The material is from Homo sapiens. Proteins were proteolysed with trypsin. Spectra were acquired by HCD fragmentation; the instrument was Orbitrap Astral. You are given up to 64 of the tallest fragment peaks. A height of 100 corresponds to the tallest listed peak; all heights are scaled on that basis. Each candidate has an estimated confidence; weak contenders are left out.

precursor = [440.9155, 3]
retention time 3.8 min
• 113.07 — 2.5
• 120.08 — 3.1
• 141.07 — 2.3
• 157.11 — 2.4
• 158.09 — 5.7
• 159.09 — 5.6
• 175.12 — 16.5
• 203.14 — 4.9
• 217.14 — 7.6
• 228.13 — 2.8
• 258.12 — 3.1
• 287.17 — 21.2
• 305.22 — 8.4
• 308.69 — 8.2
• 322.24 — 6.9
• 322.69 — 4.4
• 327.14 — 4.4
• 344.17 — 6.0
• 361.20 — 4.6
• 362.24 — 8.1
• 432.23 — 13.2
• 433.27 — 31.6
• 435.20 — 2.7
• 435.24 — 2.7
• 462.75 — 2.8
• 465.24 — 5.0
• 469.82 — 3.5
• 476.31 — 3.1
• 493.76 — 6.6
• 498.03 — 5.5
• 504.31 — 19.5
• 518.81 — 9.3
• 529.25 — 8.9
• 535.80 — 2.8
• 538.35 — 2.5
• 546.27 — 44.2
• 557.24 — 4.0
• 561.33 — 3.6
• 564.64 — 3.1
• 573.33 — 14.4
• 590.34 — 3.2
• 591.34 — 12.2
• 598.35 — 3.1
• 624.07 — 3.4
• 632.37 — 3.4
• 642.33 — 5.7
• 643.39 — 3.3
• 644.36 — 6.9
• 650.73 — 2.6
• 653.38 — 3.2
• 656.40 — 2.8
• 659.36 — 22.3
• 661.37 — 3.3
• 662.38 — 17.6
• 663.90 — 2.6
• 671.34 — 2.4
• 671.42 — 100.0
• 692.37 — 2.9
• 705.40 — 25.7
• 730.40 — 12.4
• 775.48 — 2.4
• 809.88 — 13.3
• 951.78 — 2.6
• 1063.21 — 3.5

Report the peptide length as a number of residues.
Its length is 9 residues.

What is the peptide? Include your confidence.
- [TMTpro]-QASALNAWR | 99%

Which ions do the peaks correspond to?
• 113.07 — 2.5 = n/a
• 120.08 — 3.1 = n/a
• 141.07 — 2.3 = n/a
• 157.11 — 2.4 = n/a
• 158.09 — 5.7 = y(1)-NH3
• 159.09 — 5.6 = W immonium
• 175.12 — 16.5 = y(1)
• 203.14 — 4.9 = n/a
• 217.14 — 7.6 = n/a
• 228.13 — 2.8 = int(LN)
• 258.12 — 3.1 = int(AW)
• 287.17 — 21.2 = n/a
• 305.22 — 8.4 = tag ion
• 308.69 — 8.2 = n/a
• 322.24 — 6.9 = n/a
• 322.69 — 4.4 = n/a
• 327.14 — 4.4 = n/a
• 344.17 — 6.0 = y(2)-NH3
• 361.20 — 4.6 = y(2)
• 362.24 — 8.1 = n/a
• 432.23 — 13.2 = y(3)
• 433.27 — 31.6 = b(1)
• 435.20 — 2.7 = n/a
• 435.24 — 2.7 = precursor-NH3^3
• 462.75 — 2.8 = n/a
• 465.24 — 5.0 = n/a
• 469.82 — 3.5 = n/a
• 476.31 — 3.1 = a(2)
• 493.76 — 6.6 = n/a
• 498.03 — 5.5 = n/a
• 504.31 — 19.5 = b(2)
• 518.81 — 9.3 = n/a
• 529.25 — 8.9 = y(4)-NH3
• 535.80 — 2.8 = n/a
• 538.35 — 2.5 = n/a
• 546.27 — 44.2 = y(4)
• 557.24 — 4.0 = n/a
• 561.33 — 3.6 = n/a
• 564.64 — 3.1 = n/a
• 573.33 — 14.4 = b(3)-H2O
• 590.34 — 3.2 = n/a
• 591.34 — 12.2 = b(3)
• 598.35 — 3.1 = n/a
• 624.07 — 3.4 = n/a
• 632.37 — 3.4 = n/a
• 642.33 — 5.7 = y(5)-NH3
• 643.39 — 3.3 = n/a
• 644.36 — 6.9 = b(4)-H2O
• 650.73 — 2.6 = n/a
• 653.38 — 3.2 = n/a
• 656.40 — 2.8 = n/a
• 659.36 — 22.3 = y(5)
• 661.37 — 3.3 = n/a
• 662.38 — 17.6 = b(4)
• 663.90 — 2.6 = n/a
• 671.34 — 2.4 = n/a
• 671.42 — 100.0 = n/a
• 692.37 — 2.9 = n/a
• 705.40 — 25.7 = n/a
• 730.40 — 12.4 = y(6)
• 775.48 — 2.4 = n/a
• 809.88 — 13.3 = n/a
• 951.78 — 2.6 = n/a
• 1063.21 — 3.5 = n/a

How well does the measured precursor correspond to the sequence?
The theoretical value, m/z 440.9163, yields a relative error of -1.8 ppm.

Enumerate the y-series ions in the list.
y1, y2, y3, y4, y5 and y6.

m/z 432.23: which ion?
The peak at m/z 432.23 is assigned to y(3), which represents the last 3 residues (AWR), charge 1+.

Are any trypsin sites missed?
Missed sites: 0.